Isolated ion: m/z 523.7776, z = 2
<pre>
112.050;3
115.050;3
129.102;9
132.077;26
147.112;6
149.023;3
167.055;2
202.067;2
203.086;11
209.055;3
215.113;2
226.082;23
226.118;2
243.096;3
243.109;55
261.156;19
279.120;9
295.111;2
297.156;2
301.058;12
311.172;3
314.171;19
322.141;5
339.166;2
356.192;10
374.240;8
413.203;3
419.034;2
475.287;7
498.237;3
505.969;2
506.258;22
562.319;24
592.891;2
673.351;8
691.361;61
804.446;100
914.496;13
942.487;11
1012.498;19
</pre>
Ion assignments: 129.102 = y1-H2O, 147.112 = y1, 215.113 = a2, 226.082 = b2-NH3, 243.109 = b2, 261.156 = y2, 339.166 = b3-NH3, 356.192 = b3, 374.240 = y3, 475.287 = y4, 562.319 = y5, 673.351 = y6-H2O, 691.361 = y6, 804.446 = y7, 914.496 = y8-H2O
Candidate peptides:
1. NQLESTLNK [secure]
Mods: none; Elemental formula: C43H75N13O17; Monoisotopic mass: 1045.5404 Da; Share of listed intensity explained: 66%; From protein: Uncharacterized protein (A0A913WWE5); Order not fixed by the main ion series: N1-Q2

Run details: The specimen is from Exaiptasia diaphana. The sample: material: whole anemones; extract: TiO2 phosphopeptide enrichment after high pH fractionation. Proteins were digested with trypsin. Multiply charged fragments may be listed at their singly charged m/z, since the data were charge-deconvoluted.